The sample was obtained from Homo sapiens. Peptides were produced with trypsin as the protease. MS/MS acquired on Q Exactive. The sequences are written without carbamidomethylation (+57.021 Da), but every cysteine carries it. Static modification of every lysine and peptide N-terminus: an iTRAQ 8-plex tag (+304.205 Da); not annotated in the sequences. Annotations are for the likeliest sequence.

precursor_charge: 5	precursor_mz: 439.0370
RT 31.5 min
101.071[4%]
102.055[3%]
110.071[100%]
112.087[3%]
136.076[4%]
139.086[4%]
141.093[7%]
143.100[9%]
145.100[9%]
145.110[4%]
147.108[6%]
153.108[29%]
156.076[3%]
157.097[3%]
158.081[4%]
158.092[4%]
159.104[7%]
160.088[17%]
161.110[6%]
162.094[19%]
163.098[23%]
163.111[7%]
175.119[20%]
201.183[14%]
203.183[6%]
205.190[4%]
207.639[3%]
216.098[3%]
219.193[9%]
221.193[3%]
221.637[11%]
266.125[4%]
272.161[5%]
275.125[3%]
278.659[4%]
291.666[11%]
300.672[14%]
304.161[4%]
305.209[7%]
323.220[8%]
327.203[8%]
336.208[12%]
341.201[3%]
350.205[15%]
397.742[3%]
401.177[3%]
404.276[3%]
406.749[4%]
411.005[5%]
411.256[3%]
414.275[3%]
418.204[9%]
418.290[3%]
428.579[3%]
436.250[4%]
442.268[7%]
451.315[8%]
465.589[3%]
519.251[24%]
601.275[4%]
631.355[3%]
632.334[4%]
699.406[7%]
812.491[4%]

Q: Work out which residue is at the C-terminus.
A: Arginine (R).

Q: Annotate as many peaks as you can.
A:
* 175.119 = y(1) +R
* 304.161 = y(2) +E
* 418.204 = y(3) +N
* 519.251 = y(4) +T
* 632.334 = y(5) +I
* 442.268 = b(1) +H
* 221.637 = b(1)++
* 272.161 = b(2)++ +T
* 300.672 = b(3)++ +G
* 699.406 = b(4) +V
* 350.205 = b(4)++
* 812.491 = b(5) +I
* 406.749 = b(5)++
* 158.092 = y(1)-NH3
* 401.177 = y(3)-NH3
* 291.666 = b(3)-H2O++
* 341.201 = b(4)-H2O++
* 397.742 = b(5)-H2O++
* 414.275 = a(1)
* 157.097 = GV internal
* 216.098 = TN internal
* 266.125 = HQ internal
* 275.125 = HH internal
* 411.256 = VIPT internal
* 101.071 = imm(Q)
* 102.055 = imm(E)
* 110.071 = imm(H)
* 112.087 = imm(R-NH3)
* 305.209 = intact tag

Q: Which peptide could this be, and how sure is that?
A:
  HTGVIPTHHQFITNER (99%)

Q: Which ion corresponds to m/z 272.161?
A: Ion b(2)++ is the peak at m/z 272.161: the first 2 residues (HT), charge 2+.